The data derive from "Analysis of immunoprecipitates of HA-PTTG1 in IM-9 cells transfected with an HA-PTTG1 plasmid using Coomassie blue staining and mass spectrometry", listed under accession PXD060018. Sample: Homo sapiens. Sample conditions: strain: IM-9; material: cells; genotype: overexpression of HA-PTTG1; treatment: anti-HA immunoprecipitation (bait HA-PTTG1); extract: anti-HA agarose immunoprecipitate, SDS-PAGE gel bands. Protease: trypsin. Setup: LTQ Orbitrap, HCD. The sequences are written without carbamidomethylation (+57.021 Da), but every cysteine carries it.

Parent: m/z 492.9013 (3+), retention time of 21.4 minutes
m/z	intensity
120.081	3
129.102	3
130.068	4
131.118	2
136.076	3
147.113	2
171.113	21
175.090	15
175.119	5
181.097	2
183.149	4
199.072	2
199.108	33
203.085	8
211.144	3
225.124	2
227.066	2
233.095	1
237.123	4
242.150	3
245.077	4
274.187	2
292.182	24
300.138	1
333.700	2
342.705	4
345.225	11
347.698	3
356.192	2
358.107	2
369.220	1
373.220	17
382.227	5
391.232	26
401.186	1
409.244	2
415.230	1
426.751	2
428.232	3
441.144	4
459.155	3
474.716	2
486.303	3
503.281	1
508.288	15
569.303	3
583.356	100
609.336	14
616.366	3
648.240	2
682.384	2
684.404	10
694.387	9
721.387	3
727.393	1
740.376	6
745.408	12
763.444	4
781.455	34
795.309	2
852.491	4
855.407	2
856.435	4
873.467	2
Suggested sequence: RSEDCFILDHGK (low, 60%)
Identified fragments: F immonium at 120.081, y1-H2O at 129.102, y1 at 147.113, y7^2+ at 415.230, y5 at 569.303, b5 at 648.240, y6 at 682.384, b6 at 795.309